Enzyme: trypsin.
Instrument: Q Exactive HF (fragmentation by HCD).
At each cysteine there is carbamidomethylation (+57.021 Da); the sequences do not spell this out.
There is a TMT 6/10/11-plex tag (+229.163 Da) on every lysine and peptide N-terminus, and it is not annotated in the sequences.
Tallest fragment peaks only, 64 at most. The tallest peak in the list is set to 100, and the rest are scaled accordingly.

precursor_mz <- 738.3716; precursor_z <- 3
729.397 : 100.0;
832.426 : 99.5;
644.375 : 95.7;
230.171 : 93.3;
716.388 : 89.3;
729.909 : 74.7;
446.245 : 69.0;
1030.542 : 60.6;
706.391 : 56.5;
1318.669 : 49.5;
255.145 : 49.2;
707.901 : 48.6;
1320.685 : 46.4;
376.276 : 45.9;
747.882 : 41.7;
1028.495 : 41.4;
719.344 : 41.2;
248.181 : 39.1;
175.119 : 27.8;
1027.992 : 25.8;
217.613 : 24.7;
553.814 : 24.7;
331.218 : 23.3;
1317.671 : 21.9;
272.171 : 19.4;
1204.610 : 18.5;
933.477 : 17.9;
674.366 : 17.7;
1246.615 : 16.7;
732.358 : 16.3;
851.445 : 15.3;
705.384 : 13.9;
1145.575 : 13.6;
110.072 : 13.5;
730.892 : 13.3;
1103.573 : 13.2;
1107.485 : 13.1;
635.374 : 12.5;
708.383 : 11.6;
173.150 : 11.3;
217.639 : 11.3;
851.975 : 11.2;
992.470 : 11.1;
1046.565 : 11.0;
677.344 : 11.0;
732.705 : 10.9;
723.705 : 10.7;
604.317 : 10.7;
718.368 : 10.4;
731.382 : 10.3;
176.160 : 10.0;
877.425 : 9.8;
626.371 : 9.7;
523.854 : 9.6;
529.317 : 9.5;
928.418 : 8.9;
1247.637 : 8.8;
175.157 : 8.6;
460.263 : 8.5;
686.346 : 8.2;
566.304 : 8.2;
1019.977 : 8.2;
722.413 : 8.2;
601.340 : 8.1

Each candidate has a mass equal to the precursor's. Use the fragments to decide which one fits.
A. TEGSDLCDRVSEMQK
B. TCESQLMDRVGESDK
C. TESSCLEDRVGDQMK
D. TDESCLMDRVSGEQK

A - TEGSDLCDRVSEMQK. Matching b and y ions: 13 for A, 2 for B, 6 for C and 3 for D.

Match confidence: confident, 99%
Identified fragments: 376.276 y1, 635.374 y3, 851.445 y5, 553.814 y7++, 747.882 y10++, 877.425 y13++, 331.218 b1, 460.263 b2, 604.317 b4, 719.344 b5, 832.426 b6, 992.470 b7, 1107.485 b8, 933.477 y6-NH3, 1204.610 y8-NH3, 732.358 precursor-H2O+++, 732.705 precursor-NH3+++, 230.171 tag ion